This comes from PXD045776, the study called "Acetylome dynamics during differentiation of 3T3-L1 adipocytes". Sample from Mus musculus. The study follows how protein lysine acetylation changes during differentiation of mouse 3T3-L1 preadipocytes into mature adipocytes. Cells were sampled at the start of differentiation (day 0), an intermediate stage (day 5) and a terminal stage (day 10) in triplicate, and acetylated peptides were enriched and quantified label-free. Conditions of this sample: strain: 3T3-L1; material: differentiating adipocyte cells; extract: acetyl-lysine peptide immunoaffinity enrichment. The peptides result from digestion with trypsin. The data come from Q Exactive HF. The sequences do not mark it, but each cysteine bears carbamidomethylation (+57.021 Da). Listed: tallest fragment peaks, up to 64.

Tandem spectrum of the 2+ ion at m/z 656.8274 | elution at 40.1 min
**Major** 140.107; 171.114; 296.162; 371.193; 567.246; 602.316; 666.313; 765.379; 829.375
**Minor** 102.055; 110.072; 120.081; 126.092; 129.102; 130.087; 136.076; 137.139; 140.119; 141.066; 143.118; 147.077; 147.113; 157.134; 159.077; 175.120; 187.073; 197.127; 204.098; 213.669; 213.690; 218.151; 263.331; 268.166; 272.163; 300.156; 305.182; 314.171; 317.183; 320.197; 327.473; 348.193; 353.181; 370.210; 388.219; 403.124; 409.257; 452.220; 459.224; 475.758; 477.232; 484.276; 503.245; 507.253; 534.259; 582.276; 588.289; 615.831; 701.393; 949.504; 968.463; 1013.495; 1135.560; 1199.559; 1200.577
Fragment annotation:
102.055 imm. E
129.102 y1-H2O
130.087 y1-NH3
136.076 imm. Y
143.118 a2
147.113 y1
171.114 b2
218.151 y2
272.163 a3
300.156 b3
305.182 y3
353.181 GEK(prop)-H2O internal
371.193 GEK(prop) internal
388.219 y4-CH4SO
452.220 y4
459.224 EK(prop)Y-H2O internal
477.232 EK(prop)Y internal
484.276 b4
503.245 y5-CH4SO
507.253 y8 2+
534.259 GEK(prop)Y internal
567.246 y5
602.316 y6-CH4SO
666.313 y6
765.379 y7-CH4SO
829.375 y7
949.504 y8-CH4SO
1013.495 y8
1135.560 y10-CH4SO
1199.559 y10
Peptide call: IGEK(prop)YVDM(ox)SAK
Confidence: highly likely
Formula: C57H93N13O20S
Error: +1.7 ppm
Matched intensity: 65%
Bond coverage: 10 of 10
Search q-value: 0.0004
Taxon: Mus musculus
Order not fixed by the main ion series: none